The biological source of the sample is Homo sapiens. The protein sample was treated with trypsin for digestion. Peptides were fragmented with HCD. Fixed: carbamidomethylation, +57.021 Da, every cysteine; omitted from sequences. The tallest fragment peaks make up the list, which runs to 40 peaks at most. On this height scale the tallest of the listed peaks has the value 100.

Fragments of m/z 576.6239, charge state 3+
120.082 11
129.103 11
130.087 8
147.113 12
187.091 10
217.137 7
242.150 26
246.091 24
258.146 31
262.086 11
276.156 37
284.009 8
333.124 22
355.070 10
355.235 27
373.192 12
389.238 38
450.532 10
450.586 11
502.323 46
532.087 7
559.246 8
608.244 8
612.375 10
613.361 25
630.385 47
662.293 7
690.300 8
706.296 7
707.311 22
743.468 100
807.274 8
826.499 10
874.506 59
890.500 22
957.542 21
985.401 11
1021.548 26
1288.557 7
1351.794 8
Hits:
1. MNAFSGVM(+15.99)MLQLLEK (toss-up)
2. MNAFSGVMM(+15.99)LQLLEK (toss-up)
3. M(+15.99)NAFSGVMMLQLLEK (long shot)
Protein match: Ethylmalonyl-CoA decarboxylase (ECHDC1, Q9NTX5) | Position in protein: 75-89
Matched peaks (top candidate): 147.113 is y1 | 276.156 is y2 | 389.238 is y3 | 502.323 is y4 | 630.385 is y5 | 743.468 is y6 | 874.506 is y7 | 1021.548 is y8 | 246.091 is b2 | 608.244 is b6 | 707.311 is b7 | 985.401 is b9 | 129.103 is y1-H2O | 130.087 is y1-NH3 | 258.146 is y2-H2O | 612.375 is y5-H2O | 613.361 is y5-NH3 | 957.542 is y8-CH4SO | 690.300 is b7-NH3 | 242.150 is LQ internal | 355.235 is LQL internal | 373.192 is MLQ internal | 120.082 is imm(F)